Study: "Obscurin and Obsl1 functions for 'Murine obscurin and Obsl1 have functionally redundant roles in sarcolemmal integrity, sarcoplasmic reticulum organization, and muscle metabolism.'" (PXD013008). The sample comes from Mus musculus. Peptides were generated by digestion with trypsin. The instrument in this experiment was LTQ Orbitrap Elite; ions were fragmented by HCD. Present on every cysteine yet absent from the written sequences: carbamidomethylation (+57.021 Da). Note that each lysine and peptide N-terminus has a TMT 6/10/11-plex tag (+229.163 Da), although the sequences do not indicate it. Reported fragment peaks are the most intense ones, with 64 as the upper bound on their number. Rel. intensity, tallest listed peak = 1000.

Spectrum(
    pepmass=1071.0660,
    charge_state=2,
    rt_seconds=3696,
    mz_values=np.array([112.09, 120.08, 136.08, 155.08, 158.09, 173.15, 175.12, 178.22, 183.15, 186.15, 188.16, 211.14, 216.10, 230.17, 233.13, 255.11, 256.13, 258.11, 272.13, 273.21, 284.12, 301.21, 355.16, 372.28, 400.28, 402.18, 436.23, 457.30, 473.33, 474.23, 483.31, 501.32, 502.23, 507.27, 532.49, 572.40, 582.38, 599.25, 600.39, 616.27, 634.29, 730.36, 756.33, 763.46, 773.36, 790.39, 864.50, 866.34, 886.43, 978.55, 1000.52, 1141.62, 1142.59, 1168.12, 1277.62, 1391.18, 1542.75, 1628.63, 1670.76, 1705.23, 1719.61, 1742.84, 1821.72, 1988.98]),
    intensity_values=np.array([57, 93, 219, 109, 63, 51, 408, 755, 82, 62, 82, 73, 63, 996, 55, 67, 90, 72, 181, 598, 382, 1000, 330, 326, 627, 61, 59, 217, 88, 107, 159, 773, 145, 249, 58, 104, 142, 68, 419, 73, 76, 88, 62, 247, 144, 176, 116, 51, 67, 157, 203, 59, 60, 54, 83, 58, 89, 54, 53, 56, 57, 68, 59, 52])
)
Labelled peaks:
| m/z | ion |
|---|---|
| 175.12 | y1 |
| 436.23 | y3 |
| 507.27 | y4 |
| 790.39 | y7 |
| 1000.52 | y9 |
| 1277.62 | y11 |
| 301.21 | b1 |
| 400.28 | b2 |
| 501.32 | b3 |
| 600.39 | b4 |
| 763.46 | b5 |
| 864.50 | b6 |
| 978.55 | b7 |
| 1141.62 | b8 |
| 158.09 | y1-NH3 |
| 272.13 | y2-NH3 |
| 773.36 | y7-NH3 |
| 886.43 | y8-NH3 |
| 483.31 | b3-H2O |
| 582.38 | b4-H2O |
| 273.21 | a1 |
| 372.28 | a2 |
| 473.33 | a3 |
| 572.40 | a4 |
| 155.08 | internal PG |
| 183.15 | internal PL-CO |
| 211.14 | internal PL |
| 216.10 | internal TN |
| 258.11 | internal GEA |
| 284.12 | internal PGE |
| 355.16 | internal PGEA |
| 502.23 | internal PGEAF |
| 616.27 | internal PGEAFN |
| 112.09 | immonium R-NH3 |
| 120.08 | immonium F |
| 136.08 | immonium Y |
| 230.17 | whole tag |
Top candidate: AVTVYTNYPLPGEAFNR, firm
Modifications: only the fixed ones | Formula: C96[13C]4H150N23[15N]O28 | Theoretical neutral mass: 2140.1156 Da | Precursor error: +0.9 ppm | Bond coverage: 12 of 16 | Protein's organism: Mus musculus | Observed mass: 2140.117 Da | Residues whose order the peaks leave open: P9-L10, P11-E13, F15-N16